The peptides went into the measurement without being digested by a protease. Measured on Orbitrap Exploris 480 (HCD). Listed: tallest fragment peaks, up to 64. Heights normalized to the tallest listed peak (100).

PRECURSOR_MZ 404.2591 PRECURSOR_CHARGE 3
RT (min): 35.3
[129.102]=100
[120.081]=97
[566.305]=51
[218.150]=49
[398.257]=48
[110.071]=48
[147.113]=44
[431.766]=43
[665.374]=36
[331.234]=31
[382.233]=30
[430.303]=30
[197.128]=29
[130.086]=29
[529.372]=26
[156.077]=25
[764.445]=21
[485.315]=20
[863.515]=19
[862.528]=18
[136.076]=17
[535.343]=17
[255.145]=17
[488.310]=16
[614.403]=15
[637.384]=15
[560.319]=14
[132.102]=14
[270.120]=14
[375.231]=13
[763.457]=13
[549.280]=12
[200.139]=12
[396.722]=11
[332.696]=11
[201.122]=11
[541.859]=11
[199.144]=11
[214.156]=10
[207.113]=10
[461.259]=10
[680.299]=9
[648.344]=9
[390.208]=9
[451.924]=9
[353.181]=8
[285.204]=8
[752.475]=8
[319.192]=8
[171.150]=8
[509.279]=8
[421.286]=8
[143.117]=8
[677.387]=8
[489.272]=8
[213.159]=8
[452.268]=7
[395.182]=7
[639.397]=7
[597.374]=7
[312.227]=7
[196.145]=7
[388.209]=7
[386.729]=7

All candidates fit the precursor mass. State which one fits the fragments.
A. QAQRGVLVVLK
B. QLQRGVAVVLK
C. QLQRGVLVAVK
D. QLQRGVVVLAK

Answer: D
b and y ions that find a matching peak: 2 for A, 5 for B, 5 for C and 8 for D.

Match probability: 0.99
Labelled peaks: 147.11 (y1), 218.15 (y2), 331.23 (y3), 430.30 (y4), 529.37 (y5), 421.29 (y8++), 485.32 (y9++), 541.86 (y10++), 129.10 (y1-H2O), 130.09 (y1-NH3), 200.14 (y2-H2O), 201.12 (y2-NH3), 353.18 (b3-NH3), 509.28 (b4-NH3), 255.15 (b4-NH3++), 566.31 (b5-NH3), 665.37 (b6-NH3), 332.70 (b6-H2O++), 763.46 (b7-H2O), 764.45 (b7-NH3), 382.23 (b7-H2O++), 862.53 (b8-H2O), 863.52 (b8-NH3), 431.77 (b8-H2O++), 488.31 (b9-H2O++), 214.16 (a2), 398.26 (precursor-H2O+++), 171.15 (internal VV-CO), 199.14 (internal VV), 213.16 (internal VL), 312.23 (internal VVL)